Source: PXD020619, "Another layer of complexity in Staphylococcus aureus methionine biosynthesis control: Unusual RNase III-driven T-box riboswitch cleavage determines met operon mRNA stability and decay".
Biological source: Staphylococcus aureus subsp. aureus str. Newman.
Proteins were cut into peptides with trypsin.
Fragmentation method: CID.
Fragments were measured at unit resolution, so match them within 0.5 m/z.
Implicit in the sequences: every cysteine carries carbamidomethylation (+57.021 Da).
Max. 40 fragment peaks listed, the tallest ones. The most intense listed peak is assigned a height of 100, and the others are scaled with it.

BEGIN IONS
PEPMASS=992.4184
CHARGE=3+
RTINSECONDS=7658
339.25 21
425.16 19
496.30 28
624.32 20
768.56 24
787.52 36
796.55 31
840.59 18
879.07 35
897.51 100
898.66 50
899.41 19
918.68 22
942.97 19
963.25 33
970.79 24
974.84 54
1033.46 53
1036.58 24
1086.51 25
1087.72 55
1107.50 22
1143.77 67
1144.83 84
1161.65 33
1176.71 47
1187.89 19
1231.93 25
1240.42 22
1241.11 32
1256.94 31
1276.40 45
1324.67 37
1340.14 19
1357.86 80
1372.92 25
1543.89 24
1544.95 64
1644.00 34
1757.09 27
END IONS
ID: DAYSFHADEASLDQTYQDMYQAYSR - 0.90
Mass error: -0.6 ppm
Share of listed intensity explained: 41%
Bond coverage: 11 of 24
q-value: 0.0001
Species: Staphylococcus aureus
Stretches of unproven order: D1-E9, S11-T15, S24-R25
Peak assignments:
425.16: y3
496.30: y4
624.32: y5
787.52: y6
918.68: y7
1033.46: y8
1161.65: y9
1324.67: y10
970.79: y16 2+
1036.58: b9
1107.50: b10
1176.71: b20 2+
1240.42: b21 2+
1276.40: b22 2+
1357.86: b23 2+
768.56: y12-H2O 2+
1187.89: y20-H2O 2+
963.25: b17-H2O 2+